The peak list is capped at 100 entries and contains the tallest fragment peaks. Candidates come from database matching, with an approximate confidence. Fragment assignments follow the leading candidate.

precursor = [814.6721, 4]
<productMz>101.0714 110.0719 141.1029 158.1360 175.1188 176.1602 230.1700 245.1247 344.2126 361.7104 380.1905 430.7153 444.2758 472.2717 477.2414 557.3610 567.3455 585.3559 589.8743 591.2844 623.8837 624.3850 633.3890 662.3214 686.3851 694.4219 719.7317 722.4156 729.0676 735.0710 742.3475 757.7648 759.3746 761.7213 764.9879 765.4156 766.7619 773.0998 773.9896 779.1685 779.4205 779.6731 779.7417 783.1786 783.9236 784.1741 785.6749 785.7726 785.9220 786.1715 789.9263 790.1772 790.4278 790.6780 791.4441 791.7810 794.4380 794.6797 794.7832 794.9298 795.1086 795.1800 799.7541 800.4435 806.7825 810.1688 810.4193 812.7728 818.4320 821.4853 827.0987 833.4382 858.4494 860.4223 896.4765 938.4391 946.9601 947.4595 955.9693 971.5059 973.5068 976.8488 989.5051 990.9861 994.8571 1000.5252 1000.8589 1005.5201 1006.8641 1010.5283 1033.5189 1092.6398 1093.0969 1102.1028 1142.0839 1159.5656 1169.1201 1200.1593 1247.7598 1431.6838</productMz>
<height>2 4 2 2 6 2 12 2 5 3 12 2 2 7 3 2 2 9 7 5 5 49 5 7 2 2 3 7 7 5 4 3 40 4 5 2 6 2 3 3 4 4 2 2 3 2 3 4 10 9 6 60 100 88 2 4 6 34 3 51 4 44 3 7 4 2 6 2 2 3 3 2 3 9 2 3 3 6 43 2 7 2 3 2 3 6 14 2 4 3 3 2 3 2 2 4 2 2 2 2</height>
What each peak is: 101.0714 [Q immonium], 110.0719 [H immonium], 175.1188 [y1], 230.1700 [cleaved tag], 245.1247 [y2-NH3], 344.2126 [b1], 361.7104 [b4²⁺], 380.1905 [y7²⁺], 430.7153 [y8²⁺], 444.2758 [a2], 472.2717 [b2], 477.2414 [y4], 557.3610 [a3], 567.3455 [b3-H2O], 585.3559 [b3], 589.8743 [b6²⁺], 591.2844 [y5], 624.3850 [b7-H3PO4²⁺], 662.3214 [y6], 694.4219 [a4], 722.4156 [b4], 742.3475 [y7-NH3], 759.3746 [y7], 761.7213 [b16³⁺], 790.1772 [prec-H3PO4⁴⁺], 790.4278 [prec-H3PO4⁴⁺ iso1], 790.6780 [prec-H3PO4⁴⁺ iso2], 810.1688 [prec-H2O⁴⁺], 810.4193 [prec-NH3⁴⁺], 821.4853 [b5], 860.4223 [y8], 946.9601 [y18-H2O²⁺], 947.4595 [y18-NH3²⁺], 955.9693 [y18²⁺], 973.5068 [y9], 1093.0969 [b16-H3PO4²⁺], 1142.0839 [b16²⁺], 1159.5656 [y11], 1200.1593 [b18-H3PO4²⁺], 1247.7598 [b7-H3PO4], 1431.6838 [y14]
Proposed peptide: (tmt)-NQIHVK(tmt)S(ph)PPREGSQGELTPANSQSR
Confidence: confident, 98%
Other contenders: -
Calculated monoisotopic mass: 3254.6563 Da | Precursor mass error: +0.9 ppm | Matched intensity: 62% | Cleavages seen: 16 of 24 | Protein's organism: Rattus norvegicus | Precursor neutral mass: 3254.659 Da

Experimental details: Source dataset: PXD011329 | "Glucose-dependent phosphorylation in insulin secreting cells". Species sampled: Rattus norvegicus. Sample conditions: strain: INS-1E; material: cell lysate; medium: Krebs-Ringer bicarbonate HEPES buffer; extract: TiO2 phosphopeptide-enriched; multiplexed conditions: high glucose 16.7 mM and low glucose 2.5 mM at 5, 30 and 60 min. The digestion used trypsin. Acquired on LTQ Orbitrap Elite.